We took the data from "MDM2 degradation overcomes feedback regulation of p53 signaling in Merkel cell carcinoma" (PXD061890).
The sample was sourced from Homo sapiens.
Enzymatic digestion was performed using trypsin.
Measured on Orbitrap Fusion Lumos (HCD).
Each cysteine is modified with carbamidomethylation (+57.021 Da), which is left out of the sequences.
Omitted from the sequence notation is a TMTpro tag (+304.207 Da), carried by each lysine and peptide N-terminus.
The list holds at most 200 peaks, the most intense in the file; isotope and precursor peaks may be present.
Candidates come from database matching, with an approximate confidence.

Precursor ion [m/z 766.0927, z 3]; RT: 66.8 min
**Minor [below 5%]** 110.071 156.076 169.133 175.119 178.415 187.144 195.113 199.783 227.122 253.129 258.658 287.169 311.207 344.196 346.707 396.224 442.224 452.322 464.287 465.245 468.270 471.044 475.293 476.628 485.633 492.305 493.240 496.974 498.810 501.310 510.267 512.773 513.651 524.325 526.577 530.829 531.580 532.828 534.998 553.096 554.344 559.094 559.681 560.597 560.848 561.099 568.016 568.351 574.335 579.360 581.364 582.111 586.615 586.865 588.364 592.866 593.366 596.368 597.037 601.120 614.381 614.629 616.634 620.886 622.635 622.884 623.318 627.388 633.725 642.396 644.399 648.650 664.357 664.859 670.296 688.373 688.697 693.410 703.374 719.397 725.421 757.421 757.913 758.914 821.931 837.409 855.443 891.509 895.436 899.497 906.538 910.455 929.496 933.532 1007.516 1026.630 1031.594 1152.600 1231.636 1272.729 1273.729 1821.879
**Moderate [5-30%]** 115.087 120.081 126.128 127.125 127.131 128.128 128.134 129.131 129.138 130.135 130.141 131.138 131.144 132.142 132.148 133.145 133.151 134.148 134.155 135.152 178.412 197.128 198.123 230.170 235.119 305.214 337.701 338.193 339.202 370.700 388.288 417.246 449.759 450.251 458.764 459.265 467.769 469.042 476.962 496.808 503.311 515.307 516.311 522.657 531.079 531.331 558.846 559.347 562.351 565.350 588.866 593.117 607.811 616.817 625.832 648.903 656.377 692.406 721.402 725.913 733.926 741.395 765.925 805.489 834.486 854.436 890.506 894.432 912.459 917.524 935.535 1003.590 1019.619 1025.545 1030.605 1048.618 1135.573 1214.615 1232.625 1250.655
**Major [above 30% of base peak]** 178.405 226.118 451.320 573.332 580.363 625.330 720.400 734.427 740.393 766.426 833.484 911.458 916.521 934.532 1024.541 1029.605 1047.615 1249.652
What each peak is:
y1+ +K 451.320
y2+ +E 580.363
y3+ +C 740.393
y3++ 370.700
y4+ +N 854.436
y5+ +G 911.458
y6+ +L 1024.541
y6++ 512.773
y7+ +Q 1152.600
y8+ +P 1249.652
y8++ 625.330
b2+ +PN 516.311
b3+ +G 573.332
b4+ +F 720.400
b5+ +I 833.484
b6+ +T 934.532
b7+ +L 1047.615
b9+ +PQ 1272.729
y2-H2O+ 562.351
y4-NH3+ 837.409
y5-NH3+ 894.432
y6-NH3+ 1007.516
y7-NH3+ 1135.573
y8-H2O+ 1231.636
y8-NH3+ 1232.625
y8-NH3++ 616.817
b4-NH3+ 703.374
b6-H2O+ 916.521
b7-H2O+ 1029.605
a4+ 692.406
a5+ 805.489
a6+ 906.538
a7+ 1019.619
PQ-CO internal 198.123
PQ internal 226.118
LPQ internal 339.202
PQLG internal 396.224
FITL internal 475.293
PQLGN internal 510.267
PQLGNC internal 670.296
F immonium 120.081
intact tag 305.214
tag reporter 126.128
tag reporter 127.125
tag reporter 127.131
tag reporter 128.128
tag reporter 128.134
tag reporter 129.131
tag reporter 129.138
tag reporter 130.135
tag reporter 130.141
tag reporter 131.138
tag reporter 131.144
tag reporter 132.142
tag reporter 132.148
tag reporter 133.145
tag reporter 133.151
tag reporter 134.148
tag reporter 134.155
tag reporter 135.152
PQ internal isotope 227.122
y1+ isotope 452.322
b3+ isotope 574.335
y2+ isotope 581.364
y8++ isotope 625.832
a4+ isotope 693.410
b4+ isotope 721.402
y3+ isotope 741.395
b5+ isotope 834.486
y4+ isotope 855.443
y5-NH3+ isotope 895.436
y5+ isotope 912.459
b6-H2O+ isotope 917.524
b6+ isotope 935.535
y6+ isotope 1025.545
b7-H2O+ isotope 1030.605
b7+ isotope 1048.618
y8+ isotope 1250.655
b9+ isotope 1273.729
Putative peptide: PNGFITLPQLGNCEK (firm, 99%)
Mods: only the fixed ones | Formula: C90[13C]14H168N22[15N]4O29S | Calculated mass: 2295.2542 Da | Mass error: +0.9 ppm | Bond coverage: 13 of 14 | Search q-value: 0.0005 | Organism: Homo sapiens | Neutral mass: 2295.256 Da | Residues the ladder does not order: P1-N2